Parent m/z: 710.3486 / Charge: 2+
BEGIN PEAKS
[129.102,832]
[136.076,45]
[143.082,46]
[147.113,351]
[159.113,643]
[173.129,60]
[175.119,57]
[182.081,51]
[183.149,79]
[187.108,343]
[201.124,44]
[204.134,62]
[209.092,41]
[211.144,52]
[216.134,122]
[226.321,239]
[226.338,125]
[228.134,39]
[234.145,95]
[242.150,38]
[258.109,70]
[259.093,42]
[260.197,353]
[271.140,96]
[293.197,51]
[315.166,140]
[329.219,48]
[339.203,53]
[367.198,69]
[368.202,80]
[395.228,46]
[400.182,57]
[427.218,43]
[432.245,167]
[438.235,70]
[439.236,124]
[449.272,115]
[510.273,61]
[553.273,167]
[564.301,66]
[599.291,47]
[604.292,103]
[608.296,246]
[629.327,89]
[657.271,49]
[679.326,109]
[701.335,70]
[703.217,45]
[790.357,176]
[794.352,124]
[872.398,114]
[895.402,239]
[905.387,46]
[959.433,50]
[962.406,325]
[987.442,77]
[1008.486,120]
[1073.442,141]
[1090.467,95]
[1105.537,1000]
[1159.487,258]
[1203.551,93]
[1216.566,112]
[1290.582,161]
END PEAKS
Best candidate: SVQPLTDDDSKSK
Estimated confidence: very high
Modifications: none; Chemical formula: C58H98N16O25; Explained intensity: 58%; Bond coverage: 10 of 12; Organism: Rattus norvegicus; Precursor neutral mass: 1418.683 Da; Stretches of unproven order: S1-V2, S10-K11
Interpreted peaks: 147.113 y1+; 234.145 y2+; 449.272 y4+; 564.301 y5+; 679.326 y6+; 794.352 y7+; 895.402 y8+; 1008.486 y9+; 1105.537 y10+; 553.273 y10++; 187.108 b2+; 315.166 b3+; 129.102 y1-H2O+; 216.134 y2-H2O+; 432.245 y4-NH3+; 1216.566 y11-NH3+; 608.296 y11-H2O++; 159.113 a2+; 183.149 internal PL-CO; 211.144 internal PL; 228.134 internal VQ; 339.203 internal QPL; 427.218 internal PLTD; 657.271 internal PLTDDD
Likely also present: KSIQGDGEGDGDLK (2+, m/z 709.84): 260.197 y2+; 329.219 b3+; 604.292 y6+; 629.327 b6+; 790.357 y8+; 905.387 y9+; 962.406 y10+; 987.442 b10+; 1090.467 y11+; 1159.487 b12+; 1203.551 y12+; 1290.582 y13+

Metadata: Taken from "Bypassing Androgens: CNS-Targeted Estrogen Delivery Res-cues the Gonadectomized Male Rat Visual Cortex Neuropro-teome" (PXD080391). The biological material was derived from Rattus norvegicus. Recorded for this sample: strain: Brown Norway; material: visual cortex. Digestion was done with trypsin. The peptides were measured on Orbitrap Exploris 480.